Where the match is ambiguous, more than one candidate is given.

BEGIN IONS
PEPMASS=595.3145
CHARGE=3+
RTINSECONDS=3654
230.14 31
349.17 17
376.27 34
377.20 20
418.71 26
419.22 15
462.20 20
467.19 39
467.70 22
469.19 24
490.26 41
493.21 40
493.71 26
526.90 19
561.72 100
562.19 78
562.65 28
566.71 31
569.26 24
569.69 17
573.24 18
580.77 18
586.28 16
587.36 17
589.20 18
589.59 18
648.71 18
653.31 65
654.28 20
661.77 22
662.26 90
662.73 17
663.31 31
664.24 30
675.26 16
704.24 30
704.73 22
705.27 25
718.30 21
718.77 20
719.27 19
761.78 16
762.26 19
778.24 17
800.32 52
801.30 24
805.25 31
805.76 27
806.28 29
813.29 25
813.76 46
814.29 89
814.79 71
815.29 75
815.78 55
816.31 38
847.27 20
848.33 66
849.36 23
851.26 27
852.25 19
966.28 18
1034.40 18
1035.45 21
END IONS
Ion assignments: y4 462.20; y7 +FNQ 851.26; y8 +D 966.28; y9++ +R 561.72; y12++ +LGD 704.73; b2 +(+229.16)-FL 490.26; b4 +GD 662.26; b6++ +RD 467.19; b9++ +FNQ 661.77; b10++ +L 718.30; b11++ +S 762.26; b12++ +S 805.25; y5-NH3 573.24; y3 or a1 349.17; y7 M+1 852.25
Match: (+229.16)-FLGDRDFNQLSSR
Reliability: near certain, 99%
Runners-up: none in contention
Mods: a TMT 6/10/11-plex tag on the N-terminus
Calculated monoisotopic mass: 1782.9216 Da
Cleavages seen: 9 of 12
Protein's organism: Bos taurus
Measured neutral mass: 1782.922 Da
Stretches of unproven order: G3-D4, F7-Q9

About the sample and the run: Species in the dataset: Homo sapiens and Bos taurus. Experimental condition: strain: MM.1S; material: cultured cells; extract: tryptic peptides, high-pH reversed-phase fraction; fraction: 14. Proteins were subjected to digestion with trypsin. Acquisition details: instrument Orbitrap Fusion Lumos, fragmentation CID. The fragment scans are low resolution (about ±0.5 m/z).